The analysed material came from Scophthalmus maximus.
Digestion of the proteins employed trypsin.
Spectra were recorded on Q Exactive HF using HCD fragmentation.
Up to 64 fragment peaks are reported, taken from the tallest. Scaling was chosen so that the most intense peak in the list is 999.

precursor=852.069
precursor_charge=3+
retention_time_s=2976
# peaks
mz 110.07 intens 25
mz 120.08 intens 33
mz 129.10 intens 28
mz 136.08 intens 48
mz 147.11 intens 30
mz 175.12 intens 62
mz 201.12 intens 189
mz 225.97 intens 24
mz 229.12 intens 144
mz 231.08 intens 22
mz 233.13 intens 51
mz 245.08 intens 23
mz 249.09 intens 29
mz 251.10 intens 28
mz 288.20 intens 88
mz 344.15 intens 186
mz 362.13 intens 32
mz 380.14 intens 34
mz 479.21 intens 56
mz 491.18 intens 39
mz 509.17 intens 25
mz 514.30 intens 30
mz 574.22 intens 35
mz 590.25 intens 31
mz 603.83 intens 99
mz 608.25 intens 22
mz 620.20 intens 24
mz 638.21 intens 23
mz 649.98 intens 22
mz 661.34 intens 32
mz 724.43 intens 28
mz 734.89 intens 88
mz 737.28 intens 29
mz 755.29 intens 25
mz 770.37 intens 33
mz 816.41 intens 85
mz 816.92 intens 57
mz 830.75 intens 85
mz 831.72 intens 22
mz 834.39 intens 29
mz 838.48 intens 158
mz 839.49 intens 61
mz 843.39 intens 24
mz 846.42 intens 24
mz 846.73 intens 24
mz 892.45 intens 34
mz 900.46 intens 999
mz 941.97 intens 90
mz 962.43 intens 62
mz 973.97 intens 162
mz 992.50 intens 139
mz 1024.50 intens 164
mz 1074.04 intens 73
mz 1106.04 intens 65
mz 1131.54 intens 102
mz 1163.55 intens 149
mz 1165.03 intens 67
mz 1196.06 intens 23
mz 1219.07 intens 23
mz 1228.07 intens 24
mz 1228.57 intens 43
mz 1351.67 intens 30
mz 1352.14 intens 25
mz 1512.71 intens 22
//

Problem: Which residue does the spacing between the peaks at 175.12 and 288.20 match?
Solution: A difference of 113.08 is observed; it matches leucine or isoleucine (L/I), residue mass 113.08.

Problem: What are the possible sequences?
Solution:
#1 VEDYTM(ox)PAYFDRPDNPLPEIR, secure

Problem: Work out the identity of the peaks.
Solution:
mz,ion
900.46,y15 2+
201.12,a2
344.15,b3
1024.50,y17 2+
973.97,y16 2+
838.48,y7
1163.55,y19 2+
229.12,b2
992.50,y17-CH4SO 2+
1131.54,y19-CH4SO 2+
603.83,y10 2+
941.97,y16-CH4SO 2+
734.89,y12 2+
288.20,y2
816.41,y13 2+
1074.04,y18-CH4SO 2+
1106.04,y18 2+
175.12,y1
136.08,immonium Y
1228.57,y20 2+ iso1
380.14,int DYT
120.08,immonium F
661.34,y11 2+
362.13,int DYT-H2O
590.25,b5-H2O
514.30,y4
249.09,int TM(ox)
737.28,b6-H2O
724.43,y6
755.29,b6
1228.07,y20 2+
1196.06,y20-CH4SO 2+
1219.07,y20-H2O 2+
245.08,int ED
608.25,b5
231.08,int TM(ox)-H2O

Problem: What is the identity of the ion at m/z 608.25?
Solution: m/z 608.25 is assigned as b5, that is, the first 5 residues (VEDYT), charge 1+.

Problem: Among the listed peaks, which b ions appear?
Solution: b2, b3, b5 and b6.